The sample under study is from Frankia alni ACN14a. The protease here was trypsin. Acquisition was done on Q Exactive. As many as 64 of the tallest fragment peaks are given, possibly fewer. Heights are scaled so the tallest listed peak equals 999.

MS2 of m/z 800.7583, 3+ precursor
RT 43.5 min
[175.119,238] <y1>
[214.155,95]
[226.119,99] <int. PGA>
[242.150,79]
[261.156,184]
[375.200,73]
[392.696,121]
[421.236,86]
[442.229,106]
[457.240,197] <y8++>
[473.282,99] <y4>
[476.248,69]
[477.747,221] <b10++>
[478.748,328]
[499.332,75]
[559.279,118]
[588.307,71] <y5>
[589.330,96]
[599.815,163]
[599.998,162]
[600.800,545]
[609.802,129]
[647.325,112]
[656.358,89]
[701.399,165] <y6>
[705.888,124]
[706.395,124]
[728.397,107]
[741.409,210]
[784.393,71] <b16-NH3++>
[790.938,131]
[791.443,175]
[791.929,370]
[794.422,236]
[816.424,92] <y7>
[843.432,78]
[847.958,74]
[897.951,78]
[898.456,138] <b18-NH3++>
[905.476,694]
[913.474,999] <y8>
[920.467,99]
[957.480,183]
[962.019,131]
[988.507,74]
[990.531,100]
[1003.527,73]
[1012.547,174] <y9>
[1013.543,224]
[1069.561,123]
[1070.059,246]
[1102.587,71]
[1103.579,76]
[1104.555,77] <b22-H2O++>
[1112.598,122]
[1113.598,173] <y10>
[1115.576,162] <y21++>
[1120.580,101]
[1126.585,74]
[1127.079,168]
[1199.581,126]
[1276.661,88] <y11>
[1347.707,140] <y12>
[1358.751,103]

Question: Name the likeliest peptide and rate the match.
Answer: GIPGANAVHHVAYTVPDLDQAVR
Confidence: 0.90
Runners-up: none in contention
Looks chimeric with: ALAASRRDDLEIVAVNDLTNNK [z=3] - y2 261.16, y3 375.20, y4 476.25, y5 589.33, y9 988.51